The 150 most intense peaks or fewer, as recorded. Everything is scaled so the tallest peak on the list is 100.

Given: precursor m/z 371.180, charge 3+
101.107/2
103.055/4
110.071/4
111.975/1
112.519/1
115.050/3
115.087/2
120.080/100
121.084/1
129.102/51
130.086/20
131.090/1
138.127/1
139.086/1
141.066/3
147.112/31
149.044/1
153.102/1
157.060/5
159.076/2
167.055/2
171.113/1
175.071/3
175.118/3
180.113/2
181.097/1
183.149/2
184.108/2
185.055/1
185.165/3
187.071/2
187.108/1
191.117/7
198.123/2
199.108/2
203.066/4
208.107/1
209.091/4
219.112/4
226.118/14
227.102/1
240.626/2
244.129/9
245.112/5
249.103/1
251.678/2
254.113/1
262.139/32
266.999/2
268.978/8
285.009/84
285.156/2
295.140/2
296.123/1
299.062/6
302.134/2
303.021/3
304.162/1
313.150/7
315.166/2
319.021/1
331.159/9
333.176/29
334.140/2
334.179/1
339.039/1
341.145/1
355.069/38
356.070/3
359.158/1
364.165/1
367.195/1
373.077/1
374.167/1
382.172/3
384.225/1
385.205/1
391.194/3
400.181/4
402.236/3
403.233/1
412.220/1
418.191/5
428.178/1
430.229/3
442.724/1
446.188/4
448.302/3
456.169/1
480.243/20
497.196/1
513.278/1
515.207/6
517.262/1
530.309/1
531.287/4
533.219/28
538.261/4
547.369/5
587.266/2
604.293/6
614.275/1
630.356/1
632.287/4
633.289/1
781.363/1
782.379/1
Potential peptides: {"SDKSDVFADK": 0.99}
PTMs: none | Chemical formula: C47H74N12O19 | Calculated mass: 1110.5193 Da | Explained intensity: 61% | Bonds covered: 8 of 9 | Protein match: Elongation factor Ts (tsf, A0AA87TEG1) | Residues: 160-169
Annotated peaks:
F immonium 120.080
y1-H2O 129.102
y2 262.139
y1 147.112
y3 333.176
b5 533.219
y4 480.243
y1-NH3 130.086
y2-H2O 244.129
b3 331.159
int(FA-CO) 191.117
b3-H2O 313.150
b5-H2O 515.207
a6 604.293
b4 418.191
y2-NH3 245.112
int(DKSD) 446.188
b2 203.066
b4-H2O 400.181
int(FA) 219.112
b6 632.287
a2 175.071
int(KSDV) 430.229
int(FAD) 334.140
int(SDV) 302.134
y3-H2O 315.166
K immonium 101.107
int(AD) 187.071
int(AD-CO) 159.076
y4(2+) 240.626
F immonium+i 121.084
b6-H2O 614.275
y1-NH3+i 131.090
b2-H2O 185.055
y3+i 334.179
b6+i 633.289

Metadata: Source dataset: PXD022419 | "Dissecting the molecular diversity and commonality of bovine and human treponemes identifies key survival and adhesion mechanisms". Proteins were subjected to digestion with trypsin. Measurements were performed with Q Exactive as the instrument.